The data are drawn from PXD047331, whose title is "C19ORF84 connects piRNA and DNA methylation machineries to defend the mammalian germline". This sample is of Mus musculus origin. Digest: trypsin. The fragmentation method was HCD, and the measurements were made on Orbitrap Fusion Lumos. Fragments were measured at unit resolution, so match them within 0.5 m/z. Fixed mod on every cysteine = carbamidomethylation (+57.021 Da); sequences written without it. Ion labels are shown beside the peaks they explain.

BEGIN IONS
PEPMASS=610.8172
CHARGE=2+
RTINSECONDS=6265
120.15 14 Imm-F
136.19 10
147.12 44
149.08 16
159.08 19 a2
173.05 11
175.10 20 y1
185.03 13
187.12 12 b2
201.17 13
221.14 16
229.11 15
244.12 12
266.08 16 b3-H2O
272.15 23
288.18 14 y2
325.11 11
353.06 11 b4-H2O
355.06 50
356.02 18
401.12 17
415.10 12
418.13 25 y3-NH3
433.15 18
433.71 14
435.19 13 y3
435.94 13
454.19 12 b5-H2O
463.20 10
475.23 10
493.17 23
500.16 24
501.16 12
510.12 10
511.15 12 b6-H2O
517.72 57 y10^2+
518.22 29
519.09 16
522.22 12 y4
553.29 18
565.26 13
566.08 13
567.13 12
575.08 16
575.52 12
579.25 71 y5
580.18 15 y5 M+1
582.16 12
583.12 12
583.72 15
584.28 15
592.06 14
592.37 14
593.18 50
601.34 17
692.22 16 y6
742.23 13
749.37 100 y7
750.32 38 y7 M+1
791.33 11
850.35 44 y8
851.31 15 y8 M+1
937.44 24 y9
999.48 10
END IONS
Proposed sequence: EGPSTGLGSFLR
Est. probability: 99%
Could also be: nothing close
Modifications: none
Theoretical neutral mass: 1219.6197 Da
Matched intensity: 43%
Backbone bonds with an ion: 10 of 11
From protein: DNA polymerase epsilon catalytic subunit A (Pole, Q9WVF7)
Measured neutral mass: 1219.620 Da